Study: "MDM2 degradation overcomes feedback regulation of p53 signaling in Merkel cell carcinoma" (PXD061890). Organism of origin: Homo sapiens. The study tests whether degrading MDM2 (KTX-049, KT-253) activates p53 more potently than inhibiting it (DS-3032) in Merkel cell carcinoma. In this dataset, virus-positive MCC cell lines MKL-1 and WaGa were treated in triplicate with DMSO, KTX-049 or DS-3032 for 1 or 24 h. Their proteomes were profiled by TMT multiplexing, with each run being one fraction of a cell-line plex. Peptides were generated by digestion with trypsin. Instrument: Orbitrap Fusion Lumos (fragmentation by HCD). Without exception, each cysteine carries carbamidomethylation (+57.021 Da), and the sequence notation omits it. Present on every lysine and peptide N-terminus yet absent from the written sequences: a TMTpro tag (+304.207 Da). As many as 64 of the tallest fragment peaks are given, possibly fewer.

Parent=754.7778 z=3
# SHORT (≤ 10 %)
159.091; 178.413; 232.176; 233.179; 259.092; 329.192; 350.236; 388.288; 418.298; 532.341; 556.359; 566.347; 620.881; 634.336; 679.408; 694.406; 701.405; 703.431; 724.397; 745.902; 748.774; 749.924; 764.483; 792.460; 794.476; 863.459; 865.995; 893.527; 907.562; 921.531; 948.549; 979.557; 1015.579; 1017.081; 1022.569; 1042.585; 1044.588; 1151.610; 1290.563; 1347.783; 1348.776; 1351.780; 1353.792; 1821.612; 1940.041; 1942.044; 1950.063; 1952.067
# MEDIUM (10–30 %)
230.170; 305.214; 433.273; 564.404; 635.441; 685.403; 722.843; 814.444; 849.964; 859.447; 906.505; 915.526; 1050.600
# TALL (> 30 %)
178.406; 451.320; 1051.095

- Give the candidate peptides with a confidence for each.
  QVFKEEEEAIK
Probability correct: 99%

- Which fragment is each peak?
  451.320	y1
849.964	b9^2+
433.273	b1
814.444	b8^2+
305.214	whole tag
906.505	b10^2+
564.404	y2
635.441	y3
685.403	b6^2+
915.526	y10^2+
865.995	y9^2+
532.341	b2
764.483	y4
620.881	b5^2+
893.527	y5
1151.610	y7
679.408	b3
792.460	y8^2+
1022.569	y6
749.924	b7^2+
556.359	b4^2+
1351.780	b6-18
748.774	prec-18^3+

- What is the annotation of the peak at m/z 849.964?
  m/z: 849.964 | Ion: b9^2+ | Description: the first 9 residues (QVFKEEEEA), charge 2+